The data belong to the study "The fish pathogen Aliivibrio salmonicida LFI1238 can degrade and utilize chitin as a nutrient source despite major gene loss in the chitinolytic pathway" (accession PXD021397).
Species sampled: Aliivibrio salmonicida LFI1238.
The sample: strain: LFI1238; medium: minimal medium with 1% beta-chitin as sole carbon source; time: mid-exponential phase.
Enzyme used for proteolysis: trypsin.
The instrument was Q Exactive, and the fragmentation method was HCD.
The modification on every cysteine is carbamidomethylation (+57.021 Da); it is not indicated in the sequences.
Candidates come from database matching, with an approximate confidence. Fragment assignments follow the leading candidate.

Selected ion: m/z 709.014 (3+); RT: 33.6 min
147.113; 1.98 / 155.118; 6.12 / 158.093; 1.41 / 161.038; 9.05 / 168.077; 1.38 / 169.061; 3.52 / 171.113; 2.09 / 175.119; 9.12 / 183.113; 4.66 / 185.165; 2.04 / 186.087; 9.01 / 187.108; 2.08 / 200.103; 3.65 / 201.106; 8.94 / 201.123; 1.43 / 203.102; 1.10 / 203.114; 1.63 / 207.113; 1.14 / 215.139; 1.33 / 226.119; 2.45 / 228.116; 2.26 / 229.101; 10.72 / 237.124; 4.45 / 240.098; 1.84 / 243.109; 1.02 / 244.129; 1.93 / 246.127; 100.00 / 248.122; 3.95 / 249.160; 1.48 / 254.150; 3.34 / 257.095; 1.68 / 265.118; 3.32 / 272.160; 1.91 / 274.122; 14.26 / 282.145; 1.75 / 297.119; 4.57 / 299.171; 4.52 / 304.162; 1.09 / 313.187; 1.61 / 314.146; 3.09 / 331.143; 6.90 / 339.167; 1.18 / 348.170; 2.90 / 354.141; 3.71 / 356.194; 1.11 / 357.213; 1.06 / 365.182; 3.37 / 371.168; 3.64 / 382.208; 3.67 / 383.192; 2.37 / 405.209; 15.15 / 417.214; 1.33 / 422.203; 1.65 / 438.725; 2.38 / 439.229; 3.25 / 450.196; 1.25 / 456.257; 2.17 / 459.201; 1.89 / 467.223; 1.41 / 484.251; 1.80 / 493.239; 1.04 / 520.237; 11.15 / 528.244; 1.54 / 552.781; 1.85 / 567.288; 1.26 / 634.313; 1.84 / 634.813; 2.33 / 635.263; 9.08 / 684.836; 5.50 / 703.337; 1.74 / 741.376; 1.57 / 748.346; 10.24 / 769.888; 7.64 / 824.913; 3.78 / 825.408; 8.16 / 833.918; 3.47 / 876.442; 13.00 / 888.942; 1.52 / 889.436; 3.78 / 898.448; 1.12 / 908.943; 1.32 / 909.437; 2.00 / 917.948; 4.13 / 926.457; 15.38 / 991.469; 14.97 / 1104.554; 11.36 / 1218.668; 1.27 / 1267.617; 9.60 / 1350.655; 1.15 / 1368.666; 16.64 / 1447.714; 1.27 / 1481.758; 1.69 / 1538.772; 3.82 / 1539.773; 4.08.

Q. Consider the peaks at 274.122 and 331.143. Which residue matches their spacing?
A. It works out to 57.021, which fits glycine (G) (residue mass 57.021).

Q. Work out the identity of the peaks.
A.
a(2): 246.127
y(11): 1368.666
y(16)^2+: 926.457
y(3): 405.209
y(8): 991.469
b(2): 274.122
y(7): 876.442
y(9): 1104.554
y(4): 520.237
y(6): 748.346
y(10): 1267.617
y(1): 175.119
y(5): 635.263
internal-GQ: 186.087
y(14)-NH3^2+: 825.408
y(13)^2+: 769.888
b(3): 331.143
y(11)^2+: 684.836
internal-IGQ: 299.171
internal-TY-CO: 237.124
y(16)-NH3^2+: 917.948
y(13) iso1: 1539.773
y(13): 1538.772
y(14)-H2O^2+: 824.913
y(15)-NH3^2+: 889.436
internal-GQQG: 371.168
y(14)^2+: 833.918
internal-GIT-H2O: 254.150
internal-TY: 265.118
internal-GQQ: 314.146
y(7)^2+: 438.725
y(10)^2+ iso1: 634.813
internal-IG: 171.113
internal-DK: 244.129
internal-GIT: 272.160
b(4): 459.201
y(9)^2+: 552.781
y(10)^2+: 634.313
parent-NH3^3+: 703.337
y(12): 1481.758
y(12)^2+: 741.376
y(15)-H2O^2+: 888.942
y(1)-NH3: 158.093
internal-IT: 215.139
y(11)-H2O: 1350.655
y(2): 304.162
internal-LDK: 357.213

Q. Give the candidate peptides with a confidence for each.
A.
1) CIGQQGITYLDKLDDTER (99%)